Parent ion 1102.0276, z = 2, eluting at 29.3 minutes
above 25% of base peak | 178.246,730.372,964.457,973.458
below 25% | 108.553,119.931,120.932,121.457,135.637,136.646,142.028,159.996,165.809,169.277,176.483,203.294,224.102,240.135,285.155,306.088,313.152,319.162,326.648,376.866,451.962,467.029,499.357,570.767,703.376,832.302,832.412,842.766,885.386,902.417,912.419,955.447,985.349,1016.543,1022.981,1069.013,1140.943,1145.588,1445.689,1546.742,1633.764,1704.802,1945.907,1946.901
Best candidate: ASVPSGASTGENEALELRDGDK
Estimated confidence: 99%
Monoisotopic mass: 2202.0400 Da
Bonds covered: 11 of 21
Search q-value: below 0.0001
Neutral mass: 2202.041 Da
Order taken from the database: A1-S2, P4-G6, G10-N12, A14-L15, L17-D19, G20-K22
Matched peaks: 240.135 b3-H2O, 313.152 internal PSGA, 319.162 y3, 703.376 y6, 832.412 y7, 964.457 y19-H2O²⁺, 973.458 y19²⁺, 1016.543 y9, 1022.981 y20²⁺, 1145.588 y10, 1445.689 y13, 1546.742 y14, 1633.764 y15, 1704.802 y16, 1945.907 y19, 1946.901 y19 iso1

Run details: The sample comes from Prevotella intermedia ATCC 25611 = DSM 20706. Recorded for this sample: strain: ATCC 25611. The proteins underwent trypsin digestion. The measurements were made on Orbitrap Fusion Lumos.